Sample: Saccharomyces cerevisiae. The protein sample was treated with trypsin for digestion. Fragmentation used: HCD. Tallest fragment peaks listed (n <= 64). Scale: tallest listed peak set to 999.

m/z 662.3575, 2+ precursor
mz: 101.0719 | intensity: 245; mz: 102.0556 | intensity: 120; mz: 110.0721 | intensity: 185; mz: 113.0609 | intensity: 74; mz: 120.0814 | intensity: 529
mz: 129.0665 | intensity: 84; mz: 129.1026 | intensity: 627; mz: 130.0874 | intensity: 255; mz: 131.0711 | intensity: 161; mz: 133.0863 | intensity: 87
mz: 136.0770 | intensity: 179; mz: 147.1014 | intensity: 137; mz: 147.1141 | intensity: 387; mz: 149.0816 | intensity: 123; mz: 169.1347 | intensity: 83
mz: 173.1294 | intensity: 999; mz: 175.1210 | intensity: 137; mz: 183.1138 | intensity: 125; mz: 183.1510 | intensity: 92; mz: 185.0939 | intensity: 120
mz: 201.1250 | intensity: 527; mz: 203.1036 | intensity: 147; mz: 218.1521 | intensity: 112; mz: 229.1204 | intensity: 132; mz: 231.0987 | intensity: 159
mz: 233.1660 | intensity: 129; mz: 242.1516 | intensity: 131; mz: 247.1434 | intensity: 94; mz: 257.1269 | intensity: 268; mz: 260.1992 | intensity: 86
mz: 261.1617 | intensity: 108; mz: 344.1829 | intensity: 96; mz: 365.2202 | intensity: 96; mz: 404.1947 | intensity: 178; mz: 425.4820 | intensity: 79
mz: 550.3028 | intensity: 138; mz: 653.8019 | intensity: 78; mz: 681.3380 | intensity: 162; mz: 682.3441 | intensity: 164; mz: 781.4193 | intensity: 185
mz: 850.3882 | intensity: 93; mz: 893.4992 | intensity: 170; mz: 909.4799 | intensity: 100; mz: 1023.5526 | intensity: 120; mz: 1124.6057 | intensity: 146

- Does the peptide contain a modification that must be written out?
  No modification to report.

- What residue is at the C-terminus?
  Lysine (K).

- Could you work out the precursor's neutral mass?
  It comes to 1322.700 Da, via (m/z − 1.00728) × 2.

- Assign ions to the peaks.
  173.13 a2 | 129.10 y1-H2O | 120.08 immonium F | 201.13 b2 | 147.11 y1 | 130.09 y1-NH3 | 404.19 int(NAFA) | 893.50 y8 | 681.34 y6 | 231.10 int(TE) | 203.10 int(TE-CO) | 550.30 y5 | 183.11 b2-H2O | 102.06 immonium E | 218.15 y2 | 365.22 y3 | 344.18 int(TEL)

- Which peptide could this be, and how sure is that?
  #1 TVTELVMNAFAK [99%]

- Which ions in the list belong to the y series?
  y1, y2, y3, y5, y6 and y8.